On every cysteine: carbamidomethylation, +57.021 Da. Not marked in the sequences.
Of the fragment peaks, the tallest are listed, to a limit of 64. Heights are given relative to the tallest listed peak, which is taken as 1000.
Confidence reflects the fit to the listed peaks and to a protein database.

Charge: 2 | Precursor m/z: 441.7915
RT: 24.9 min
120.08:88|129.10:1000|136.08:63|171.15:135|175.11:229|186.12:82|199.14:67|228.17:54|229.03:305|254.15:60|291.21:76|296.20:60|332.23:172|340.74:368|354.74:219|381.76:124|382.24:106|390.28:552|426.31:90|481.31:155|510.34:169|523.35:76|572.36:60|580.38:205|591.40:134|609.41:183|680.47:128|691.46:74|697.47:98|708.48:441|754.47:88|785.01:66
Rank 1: KGPVKVVVG
Certainty: 99%
Mods: none
Elemental formula: C41H75N11O10
Precursor mass error: -1.6 ppm
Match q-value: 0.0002
Protein: Protein disulfide-isomerase A4 (PDIA4, P13667)
Protein positions: 524-532
Organism: Homo sapiens
Measured neutral mass: 881.568 Da
Annotated peaks:
mz,ion
175.11,y2
697.47,y7
754.47,y8
186.12,b2
382.24,b4
510.34,b5
609.41,b6
708.48,b7
354.74,b7 2+
591.40,b6-H2O
296.20,b6-H2O 2+
691.46,b7-NH3
254.15,internal GPV
426.31,internal VKVV

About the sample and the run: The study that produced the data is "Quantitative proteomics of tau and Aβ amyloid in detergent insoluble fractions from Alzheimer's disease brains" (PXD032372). Sample origin: Homo sapiens. Sample details: material: frontal cortex; clinical group: Alzheimer's disease. The protease here was Lys-N. How were the spectra acquired? On Orbitrap Eclipse, using HCD.